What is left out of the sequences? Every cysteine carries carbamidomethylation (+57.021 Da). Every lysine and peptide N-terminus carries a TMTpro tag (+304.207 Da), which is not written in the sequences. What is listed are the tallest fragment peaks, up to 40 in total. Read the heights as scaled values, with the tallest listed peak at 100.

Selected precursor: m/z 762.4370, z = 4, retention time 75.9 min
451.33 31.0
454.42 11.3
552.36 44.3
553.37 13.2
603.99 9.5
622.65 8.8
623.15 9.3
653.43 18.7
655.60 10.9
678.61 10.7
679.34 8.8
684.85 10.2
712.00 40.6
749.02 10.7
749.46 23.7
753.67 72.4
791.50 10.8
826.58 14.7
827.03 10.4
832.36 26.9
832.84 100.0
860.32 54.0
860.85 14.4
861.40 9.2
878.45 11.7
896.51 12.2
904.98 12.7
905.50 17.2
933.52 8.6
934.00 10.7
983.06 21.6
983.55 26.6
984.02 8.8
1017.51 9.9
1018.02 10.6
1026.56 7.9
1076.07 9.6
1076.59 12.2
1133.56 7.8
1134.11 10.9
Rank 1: VAKPTFN[+0.9840]NVDIGVSVDQTTK
Est. probability: 0.55
Competing matches: VAKPTFNN[+0.9840]VDIGVSVDQTTK, probability 0.35
Protein match: Cholesterol esterase (KY5_5546, A0A291QGF0)
Position in protein: 131-150
Taxon: Streptomyces formicae
Precursor neutral mass: 3045.719 Da
What each peak is, taking the likeliest candidate:
451.33: y1
454.42: b3++
552.36: y2
553.37: y2 iso1
653.43: y3
878.45: y5-H2O
896.51: y5
905.50: b11++
934.00: b12++
983.55: b13++
1026.56: b14++
1076.59: b15++
1134.11: b16++

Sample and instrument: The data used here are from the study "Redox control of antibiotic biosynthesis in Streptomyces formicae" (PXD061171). This sample is of Streptomyces formicae origin. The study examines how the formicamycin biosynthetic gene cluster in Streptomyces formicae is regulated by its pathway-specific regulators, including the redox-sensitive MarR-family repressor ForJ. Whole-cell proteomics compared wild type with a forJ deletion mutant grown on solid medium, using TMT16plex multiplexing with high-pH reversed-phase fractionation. Sample conditions: material: whole-cell biomass; medium: SFM agar; time: 5 days growth. Proteins were proteolysed with trypsin. Fragmentation by CID; spectra measured on Orbitrap Eclipse. The fragment scans are low resolution (about ±0.5 m/z).